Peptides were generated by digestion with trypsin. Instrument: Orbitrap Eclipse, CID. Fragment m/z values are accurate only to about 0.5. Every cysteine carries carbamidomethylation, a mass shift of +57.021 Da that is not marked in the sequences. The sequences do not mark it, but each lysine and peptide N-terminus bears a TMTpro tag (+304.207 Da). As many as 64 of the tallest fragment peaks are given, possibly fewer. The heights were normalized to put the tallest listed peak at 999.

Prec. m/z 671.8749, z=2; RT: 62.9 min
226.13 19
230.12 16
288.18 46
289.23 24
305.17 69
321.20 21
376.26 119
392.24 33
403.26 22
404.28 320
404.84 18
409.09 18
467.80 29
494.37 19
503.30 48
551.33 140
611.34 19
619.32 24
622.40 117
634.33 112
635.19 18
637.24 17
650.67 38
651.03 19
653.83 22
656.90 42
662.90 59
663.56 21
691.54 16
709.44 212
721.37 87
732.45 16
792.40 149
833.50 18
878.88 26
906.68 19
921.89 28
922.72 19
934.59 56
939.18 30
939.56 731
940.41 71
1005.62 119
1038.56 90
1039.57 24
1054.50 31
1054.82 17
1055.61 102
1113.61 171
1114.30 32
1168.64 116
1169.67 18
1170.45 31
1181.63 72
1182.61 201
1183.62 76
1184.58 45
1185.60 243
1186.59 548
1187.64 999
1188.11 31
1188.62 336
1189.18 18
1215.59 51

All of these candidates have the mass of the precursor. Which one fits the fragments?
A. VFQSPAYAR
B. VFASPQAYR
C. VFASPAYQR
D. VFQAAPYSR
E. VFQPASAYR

It is B, VFASPQAYR. b and y ions matched: 8 for A, 12 for B, 9 for C, 5 for D and 8 for E.

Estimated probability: 99%
Annotation:
- y8, 939.56
- b1, 404.28
- b4, 709.44
- y7, 792.40
- b2, 551.33
- b7, 1005.62
- a1, 376.26
- b3, 622.40
- b8, 1168.64
- y5, 634.33
- y6, 721.37
- y8 isotope, 940.41
- parent-H2O++, 662.90
- b6, 934.59
- y3-NH3, 392.24
- y2-NH3, 321.20
- b8 isotope, 1169.67
- y5 isotope, 635.19